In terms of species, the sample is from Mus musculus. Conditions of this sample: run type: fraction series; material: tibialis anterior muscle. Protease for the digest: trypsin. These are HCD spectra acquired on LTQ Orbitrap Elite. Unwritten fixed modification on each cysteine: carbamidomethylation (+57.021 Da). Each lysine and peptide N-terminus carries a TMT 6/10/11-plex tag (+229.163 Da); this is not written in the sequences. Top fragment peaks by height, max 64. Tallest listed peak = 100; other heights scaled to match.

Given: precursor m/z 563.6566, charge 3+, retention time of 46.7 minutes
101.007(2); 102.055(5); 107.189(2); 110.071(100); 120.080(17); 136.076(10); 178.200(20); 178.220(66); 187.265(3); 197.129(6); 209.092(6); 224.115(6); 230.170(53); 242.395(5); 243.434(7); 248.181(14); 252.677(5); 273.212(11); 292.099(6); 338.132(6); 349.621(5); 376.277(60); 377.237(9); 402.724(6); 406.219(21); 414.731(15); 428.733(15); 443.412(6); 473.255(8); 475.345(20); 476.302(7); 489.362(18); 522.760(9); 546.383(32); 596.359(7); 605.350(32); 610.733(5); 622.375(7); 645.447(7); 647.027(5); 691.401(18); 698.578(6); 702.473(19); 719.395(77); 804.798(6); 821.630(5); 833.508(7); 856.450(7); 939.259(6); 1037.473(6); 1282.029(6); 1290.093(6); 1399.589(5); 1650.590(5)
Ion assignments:
mz,ion
376.277,y1
475.345,y2
546.383,y3
645.447,y4
702.473,y5
833.508,y6
377.237,b1
476.302,b2
605.350,b3
719.395,b4
856.450,b5
428.733,b5 2+
522.760,b7 2+
691.401,a4
102.055,imm(E)
110.071,imm(H)
120.080,imm(F)
230.170,tag ion
Top hit: FVENHMGVAVK
How sure: 99%
Modified residues: only the fixed ones
Precursor error: -0.3 ppm
Backbone bonds with an ion: 10 of 10
From protein: Adenylosuccinate synthetase isozyme 1 (Adss1, P28650)
Protein positions: 432-442
Organism: Mus musculus
Order not fixed by the main ion series: none